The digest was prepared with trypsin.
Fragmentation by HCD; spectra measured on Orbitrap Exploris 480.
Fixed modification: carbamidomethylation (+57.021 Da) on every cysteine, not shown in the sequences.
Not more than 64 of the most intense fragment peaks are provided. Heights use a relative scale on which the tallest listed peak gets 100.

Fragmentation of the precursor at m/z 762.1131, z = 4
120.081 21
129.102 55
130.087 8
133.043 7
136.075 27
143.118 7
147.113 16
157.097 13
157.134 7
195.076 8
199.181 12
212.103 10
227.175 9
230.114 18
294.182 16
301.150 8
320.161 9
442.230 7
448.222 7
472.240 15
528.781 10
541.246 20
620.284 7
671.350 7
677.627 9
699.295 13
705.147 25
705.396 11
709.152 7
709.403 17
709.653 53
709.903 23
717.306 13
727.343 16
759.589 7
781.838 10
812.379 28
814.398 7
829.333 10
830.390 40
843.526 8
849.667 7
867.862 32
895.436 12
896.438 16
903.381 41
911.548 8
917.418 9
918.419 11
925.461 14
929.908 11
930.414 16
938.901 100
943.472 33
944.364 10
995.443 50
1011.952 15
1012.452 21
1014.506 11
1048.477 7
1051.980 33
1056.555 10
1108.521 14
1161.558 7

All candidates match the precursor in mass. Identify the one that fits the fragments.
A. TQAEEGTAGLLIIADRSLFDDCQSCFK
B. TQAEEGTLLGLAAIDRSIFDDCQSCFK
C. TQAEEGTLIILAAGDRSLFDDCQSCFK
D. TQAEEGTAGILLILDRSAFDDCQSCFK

Choose C, TQAEEGTLIILAAGDRSLFDDCQSCFK.

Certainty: very strong
Annotation: 120.081: imm F; 129.102: y1-18; 130.087: y1-17; 133.043: imm C(cam); 147.113: y1; 199.181: int(LI-28); 212.103: b2-18; 227.175: int(LI); 230.114: b2; 294.182: y2; 301.150: b3; 541.246: y4; 699.295: b7-18; 717.306: b7; 781.838: y12(2+); 812.379: b8-18; 829.333: y6; 830.390: b8; 867.862: y14(2+); 903.381: y15(2+); 925.461: b9-18; 938.901: y16(2+); 943.472: b9; 944.364: y7; 995.443: y17(2+); 1051.980: y18(2+); 1056.555: b10; 1108.521: y19(2+)